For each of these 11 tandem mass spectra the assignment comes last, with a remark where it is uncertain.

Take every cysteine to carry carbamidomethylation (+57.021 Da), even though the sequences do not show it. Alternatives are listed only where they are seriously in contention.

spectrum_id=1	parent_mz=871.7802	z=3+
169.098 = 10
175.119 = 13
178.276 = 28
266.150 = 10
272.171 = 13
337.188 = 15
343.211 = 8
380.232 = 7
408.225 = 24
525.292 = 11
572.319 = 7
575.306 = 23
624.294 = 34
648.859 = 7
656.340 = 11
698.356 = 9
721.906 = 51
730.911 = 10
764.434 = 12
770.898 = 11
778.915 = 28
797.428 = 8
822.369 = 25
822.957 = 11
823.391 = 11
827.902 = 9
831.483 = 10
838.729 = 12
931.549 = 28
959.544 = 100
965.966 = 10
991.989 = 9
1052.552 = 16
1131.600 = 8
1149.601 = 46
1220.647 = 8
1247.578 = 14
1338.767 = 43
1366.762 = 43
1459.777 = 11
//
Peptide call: unknown

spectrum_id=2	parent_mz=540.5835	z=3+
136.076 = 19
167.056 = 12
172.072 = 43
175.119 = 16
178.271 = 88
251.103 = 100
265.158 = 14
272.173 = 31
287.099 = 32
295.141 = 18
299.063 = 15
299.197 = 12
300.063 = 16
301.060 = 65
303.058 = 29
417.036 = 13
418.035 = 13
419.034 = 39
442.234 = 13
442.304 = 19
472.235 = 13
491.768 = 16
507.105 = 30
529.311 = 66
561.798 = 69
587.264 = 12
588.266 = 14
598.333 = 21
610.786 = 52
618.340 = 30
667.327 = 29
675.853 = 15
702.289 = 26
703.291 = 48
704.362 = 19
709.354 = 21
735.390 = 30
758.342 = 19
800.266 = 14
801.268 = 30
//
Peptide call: NGDLGAMKHS(ph)PGLSR
Assignment confidence: 0.99
Other possibilities: -
Assigned peaks: 175.12 is y1; 529.31 is y5; 265.16 is y5 2+; 610.79 is y11 2+; 667.33 is y12 2+; 172.07 is b2; 287.10 is b3; 598.33 is y6-H3PO4; 735.39 is y7-H3PO4; 472.24 is y8-H2O 2+; 561.80 is y11-H3PO4 2+; 618.34 is y12-H3PO4 2+; 675.85 is y13-H3PO4 2+; 704.36 is y14-H3PO4 2+

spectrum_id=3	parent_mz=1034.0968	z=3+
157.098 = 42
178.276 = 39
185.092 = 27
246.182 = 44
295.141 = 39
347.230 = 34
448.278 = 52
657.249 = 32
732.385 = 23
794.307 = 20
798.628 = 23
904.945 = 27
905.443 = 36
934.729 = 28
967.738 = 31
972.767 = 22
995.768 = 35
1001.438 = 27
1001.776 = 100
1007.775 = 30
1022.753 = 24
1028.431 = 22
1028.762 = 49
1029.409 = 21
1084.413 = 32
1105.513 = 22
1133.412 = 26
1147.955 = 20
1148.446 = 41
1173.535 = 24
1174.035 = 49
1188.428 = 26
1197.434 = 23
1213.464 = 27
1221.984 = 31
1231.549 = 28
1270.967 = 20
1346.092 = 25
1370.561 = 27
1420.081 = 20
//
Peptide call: not identified

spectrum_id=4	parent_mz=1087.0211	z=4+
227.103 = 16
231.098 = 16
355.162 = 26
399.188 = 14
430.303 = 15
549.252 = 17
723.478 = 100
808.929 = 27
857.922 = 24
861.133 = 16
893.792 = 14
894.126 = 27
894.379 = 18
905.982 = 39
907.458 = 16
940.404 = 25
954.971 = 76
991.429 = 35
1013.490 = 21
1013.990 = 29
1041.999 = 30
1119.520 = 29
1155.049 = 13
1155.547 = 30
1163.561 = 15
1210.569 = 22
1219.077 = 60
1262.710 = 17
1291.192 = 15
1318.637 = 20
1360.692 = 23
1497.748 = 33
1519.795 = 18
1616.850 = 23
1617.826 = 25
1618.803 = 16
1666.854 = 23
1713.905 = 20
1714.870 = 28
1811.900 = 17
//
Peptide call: unknown

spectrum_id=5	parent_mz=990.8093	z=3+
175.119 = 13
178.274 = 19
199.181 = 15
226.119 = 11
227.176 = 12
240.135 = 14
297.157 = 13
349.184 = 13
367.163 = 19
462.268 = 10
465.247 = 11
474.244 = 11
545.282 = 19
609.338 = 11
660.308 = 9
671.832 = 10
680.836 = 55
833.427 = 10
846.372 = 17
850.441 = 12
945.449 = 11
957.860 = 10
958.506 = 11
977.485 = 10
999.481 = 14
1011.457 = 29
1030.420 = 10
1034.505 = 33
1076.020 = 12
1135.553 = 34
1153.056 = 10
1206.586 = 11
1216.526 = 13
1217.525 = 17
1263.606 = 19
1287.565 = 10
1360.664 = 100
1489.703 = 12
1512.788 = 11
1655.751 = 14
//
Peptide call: no reliable match

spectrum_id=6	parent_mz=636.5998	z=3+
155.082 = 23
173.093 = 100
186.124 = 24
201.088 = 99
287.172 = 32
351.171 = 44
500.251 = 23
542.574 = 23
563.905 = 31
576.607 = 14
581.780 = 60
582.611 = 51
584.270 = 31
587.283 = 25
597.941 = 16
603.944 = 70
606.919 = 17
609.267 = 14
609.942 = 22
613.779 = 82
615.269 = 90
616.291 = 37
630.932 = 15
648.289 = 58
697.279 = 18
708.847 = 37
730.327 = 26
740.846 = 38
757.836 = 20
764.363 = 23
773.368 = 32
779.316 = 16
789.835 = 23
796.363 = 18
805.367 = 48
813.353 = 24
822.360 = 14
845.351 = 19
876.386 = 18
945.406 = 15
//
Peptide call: no confident match

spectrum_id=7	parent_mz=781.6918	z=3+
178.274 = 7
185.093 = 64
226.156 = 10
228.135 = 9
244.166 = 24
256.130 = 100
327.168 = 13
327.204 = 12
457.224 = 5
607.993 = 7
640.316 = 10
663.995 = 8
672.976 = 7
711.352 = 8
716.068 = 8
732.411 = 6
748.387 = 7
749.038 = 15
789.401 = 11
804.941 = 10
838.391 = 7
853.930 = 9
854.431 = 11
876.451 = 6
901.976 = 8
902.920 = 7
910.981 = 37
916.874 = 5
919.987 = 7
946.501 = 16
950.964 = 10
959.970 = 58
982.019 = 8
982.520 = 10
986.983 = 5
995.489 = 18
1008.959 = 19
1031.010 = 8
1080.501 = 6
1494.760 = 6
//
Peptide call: unassigned

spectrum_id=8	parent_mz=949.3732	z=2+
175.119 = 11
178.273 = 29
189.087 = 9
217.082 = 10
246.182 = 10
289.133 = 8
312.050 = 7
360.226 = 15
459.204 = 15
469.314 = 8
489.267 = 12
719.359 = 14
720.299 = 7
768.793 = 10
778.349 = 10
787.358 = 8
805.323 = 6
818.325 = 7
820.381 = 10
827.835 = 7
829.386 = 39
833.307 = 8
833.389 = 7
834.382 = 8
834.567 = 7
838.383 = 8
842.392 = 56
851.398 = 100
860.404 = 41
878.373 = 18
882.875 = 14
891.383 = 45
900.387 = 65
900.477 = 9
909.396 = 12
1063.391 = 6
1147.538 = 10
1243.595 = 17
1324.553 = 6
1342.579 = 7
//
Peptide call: KCTS(ph)PRSS(ph)DTEENVK
Assignment confidence: 0.55
Other possibilities: KCTS(ph)PRS(ph)SDTEENVK - 0.40
Localization is not certain.
Assigned peaks (top candidate): 246.18 is y2; 360.23 is y3; 489.27 is y4; 719.36 is y6; 834.38 is y7; 289.13 is b2; 1243.60 is y11-H3PO4; 1324.55 is y11-NH3; 459.20 is b4-H3PO4; 900.39 is precursor-H3PO4 2+

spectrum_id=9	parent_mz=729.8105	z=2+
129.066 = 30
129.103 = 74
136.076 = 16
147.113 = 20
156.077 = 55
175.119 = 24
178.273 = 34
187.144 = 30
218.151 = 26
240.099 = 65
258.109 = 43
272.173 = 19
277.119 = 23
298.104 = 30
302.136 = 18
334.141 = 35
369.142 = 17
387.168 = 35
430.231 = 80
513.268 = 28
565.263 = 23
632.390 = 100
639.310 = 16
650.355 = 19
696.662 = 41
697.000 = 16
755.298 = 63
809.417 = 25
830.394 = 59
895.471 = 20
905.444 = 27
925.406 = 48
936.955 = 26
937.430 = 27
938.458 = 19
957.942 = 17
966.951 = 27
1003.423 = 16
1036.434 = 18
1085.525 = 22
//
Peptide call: EQFEGLGST(ph)PDAK
Assignment confidence: 0.90
Other possibilities: EQFEGLGS(ph)TPDAK - 0.10
Localization is not certain.
Assigned peaks (top candidate): 147.11 is y1; 218.15 is y2; 430.23 is y4; 755.30 is y7; 925.41 is y9; 258.11 is b2; 129.10 is y1-H2O; 513.27 is y5-H3PO4; 1036.43 is y10-H2O; 240.10 is b2-H2O; 387.17 is b3-H2O; 334.14 is internal-FEG

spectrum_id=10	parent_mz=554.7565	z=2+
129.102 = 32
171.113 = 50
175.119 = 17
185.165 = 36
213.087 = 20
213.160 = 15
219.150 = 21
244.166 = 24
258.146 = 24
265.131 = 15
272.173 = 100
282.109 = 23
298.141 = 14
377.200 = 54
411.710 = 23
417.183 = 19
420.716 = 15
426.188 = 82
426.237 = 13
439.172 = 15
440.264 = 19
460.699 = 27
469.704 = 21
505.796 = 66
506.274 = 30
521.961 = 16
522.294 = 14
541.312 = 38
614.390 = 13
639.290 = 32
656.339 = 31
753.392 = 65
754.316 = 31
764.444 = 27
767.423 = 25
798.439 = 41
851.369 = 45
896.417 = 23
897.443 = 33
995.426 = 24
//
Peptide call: LGSPNS(ph)TQPK
Assignment confidence: 0.75
Other possibilities: something unlisted - 0.25
Assigned peaks: 244.17 is y2; 754.32 is y6; 851.37 is y7; 426.19 is y7 2+; 469.70 is y8 2+; 995.43 is y9; 171.11 is b2; 258.15 is b3; 129.10 is y1-H2O; 656.34 is y6-H3PO4; 753.39 is y7-H3PO4; 377.20 is y7-H3PO4 2+; 417.18 is y7-H2O 2+; 420.72 is y8-H3PO4 2+; 460.70 is y8-H2O 2+; 897.44 is y9-H3PO4

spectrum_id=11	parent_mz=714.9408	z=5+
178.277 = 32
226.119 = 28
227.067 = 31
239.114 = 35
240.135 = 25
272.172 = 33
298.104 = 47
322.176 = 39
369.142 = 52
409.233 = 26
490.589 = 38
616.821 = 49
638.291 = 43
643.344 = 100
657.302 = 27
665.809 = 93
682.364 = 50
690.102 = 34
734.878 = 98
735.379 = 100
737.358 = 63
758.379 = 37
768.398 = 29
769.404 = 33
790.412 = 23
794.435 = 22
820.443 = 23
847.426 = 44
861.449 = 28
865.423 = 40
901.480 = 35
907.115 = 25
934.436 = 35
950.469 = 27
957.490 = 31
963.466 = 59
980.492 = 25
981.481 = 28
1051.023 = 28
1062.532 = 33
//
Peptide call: unassigned

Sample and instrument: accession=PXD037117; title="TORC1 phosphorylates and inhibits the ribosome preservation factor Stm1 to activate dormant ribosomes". The study's record names Saccharomyces cerevisiae and Homo sapiens. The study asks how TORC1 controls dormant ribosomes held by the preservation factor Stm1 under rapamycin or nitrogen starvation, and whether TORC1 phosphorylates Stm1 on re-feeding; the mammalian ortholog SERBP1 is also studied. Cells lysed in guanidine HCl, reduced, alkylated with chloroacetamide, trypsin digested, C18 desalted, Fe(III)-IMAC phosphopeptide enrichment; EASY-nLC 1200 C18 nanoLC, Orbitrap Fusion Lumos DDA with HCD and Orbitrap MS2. The mass spectrometer used for acquisition was Orbitrap Fusion Lumos.